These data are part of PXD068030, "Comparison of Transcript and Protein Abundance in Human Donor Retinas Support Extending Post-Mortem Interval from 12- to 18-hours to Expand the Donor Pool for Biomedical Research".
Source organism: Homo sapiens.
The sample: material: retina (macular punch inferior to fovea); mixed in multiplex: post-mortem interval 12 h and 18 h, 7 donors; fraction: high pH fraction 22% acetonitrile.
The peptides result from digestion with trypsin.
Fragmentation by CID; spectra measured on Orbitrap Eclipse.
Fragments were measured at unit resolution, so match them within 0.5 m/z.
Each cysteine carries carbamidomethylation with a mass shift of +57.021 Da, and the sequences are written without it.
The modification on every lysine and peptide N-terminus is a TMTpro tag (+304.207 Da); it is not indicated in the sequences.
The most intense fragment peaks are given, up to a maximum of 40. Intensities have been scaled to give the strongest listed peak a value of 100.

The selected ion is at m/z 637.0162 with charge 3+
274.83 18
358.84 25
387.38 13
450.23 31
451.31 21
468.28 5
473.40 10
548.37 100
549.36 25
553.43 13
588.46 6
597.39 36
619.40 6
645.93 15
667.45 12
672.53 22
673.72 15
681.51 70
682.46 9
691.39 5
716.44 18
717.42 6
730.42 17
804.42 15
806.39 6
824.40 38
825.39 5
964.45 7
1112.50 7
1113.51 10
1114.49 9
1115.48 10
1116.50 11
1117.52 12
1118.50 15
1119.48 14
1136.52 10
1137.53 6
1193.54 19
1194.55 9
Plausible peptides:
  VGTEICN(+0.98)GGPAPK, probability 0.95
Molecular formula: C70[13C]14H139N17[15N]4O26S | Calculated monoisotopic mass: 1908.0272 Da | Precursor mass error: -0.2 ppm | Matched intensity: 70% | Bonds covered: 8 of 12 | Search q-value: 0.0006 | Species: Homo sapiens | Neutral mass: 1908.027 Da | Order taken from the database: V1-E4, N7-G8
Peak identities:
274.83 18 y(2)++
358.84 25 y(4)++
387.38 13 y(5)++
450.23 31 n/a
451.31 21 y(1)
468.28 5 n/a
473.40 10 y(7)++
548.37 100 y(2)
549.36 25 y(2) isotope
553.43 13 y(8)++
588.46 6 b(9)-H2O++
597.39 36 b(9)++
619.40 6 y(3)
645.93 15 b(10)++
667.45 12 n/a
672.53 22 b(11)-H2O++
673.72 15 n/a
681.51 70 b(11)++
682.46 9 n/a
691.39 5 b(4)
716.44 18 y(4)
717.42 6 y(4) isotope
730.42 17 n/a
804.42 15 b(5)
806.39 6 n/a
824.40 38 n/a
825.39 5 n/a
964.45 7 b(6)
1112.50 7 n/a
1113.51 10 n/a
1114.49 9 n/a
1115.48 10 n/a
1116.50 11 n/a
1117.52 12 n/a
1118.50 15 b(8)-H2O
1119.48 14 n/a
1136.52 10 b(8)
1137.53 6 b(8) isotope
1193.54 19 b(9)
1194.55 9 b(9) isotope